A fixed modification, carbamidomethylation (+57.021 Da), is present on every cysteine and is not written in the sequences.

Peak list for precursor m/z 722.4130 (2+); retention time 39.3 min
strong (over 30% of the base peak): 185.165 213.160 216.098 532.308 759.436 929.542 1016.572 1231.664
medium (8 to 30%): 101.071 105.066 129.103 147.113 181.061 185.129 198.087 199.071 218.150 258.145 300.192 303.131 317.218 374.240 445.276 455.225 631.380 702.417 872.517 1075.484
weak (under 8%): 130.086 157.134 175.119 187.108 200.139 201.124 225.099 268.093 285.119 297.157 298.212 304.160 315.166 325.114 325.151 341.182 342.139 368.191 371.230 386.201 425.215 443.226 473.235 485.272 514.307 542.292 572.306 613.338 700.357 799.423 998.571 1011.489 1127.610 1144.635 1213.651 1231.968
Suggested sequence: LVSQSGIGAVSAGVAK (confidence 99%)
Matched intensity: 81%
Measured neutral mass: 1442.811 Da
Peak assignments: 185.165: a2, 759.436: y9, 1016.572: y12, 213.160: b2, 216.098: internal-SQ, 1231.664: y14, 929.542: y11, 532.308: y6, 631.380: y7, 218.150: y2, 374.240: y4, 872.517: y10, 702.417: y8, 300.192: b3, 303.131: internal-SQS, 445.276: y5, 101.071: Imm-Q, 147.113: y1, 258.145: internal-SGI, 198.087: internal-SQ-H2O, 129.103: y1-H2O, 317.218: y3, 285.119: internal-SQS-H2O, 315.166: internal-VSQ, 297.157: internal-VSQ-H2O, 386.201: internal-QSGI, 1144.635: y13, 998.571: y12-H2O, 1127.610: b13, 572.306: b6, 187.108: internal-VS, 130.086: y1-NH3, 1213.651: y14-H2O, 200.139: y2-H2O, 201.124: y2-NH3

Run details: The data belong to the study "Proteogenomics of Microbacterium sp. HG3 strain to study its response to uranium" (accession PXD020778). The sample was taken from Microbacterium sp. The study examines the proteome of Microbacterium sp. HG3 exposed to 10 µM uranyl nitrate compared with unexposed control cultures. Samples were taken 30 min, 4 h and 24 h after exposure, and spectra were searched against a protein database derived from the strain's complete genome. Digestion: trypsin. Recorded on Q Exactive HF.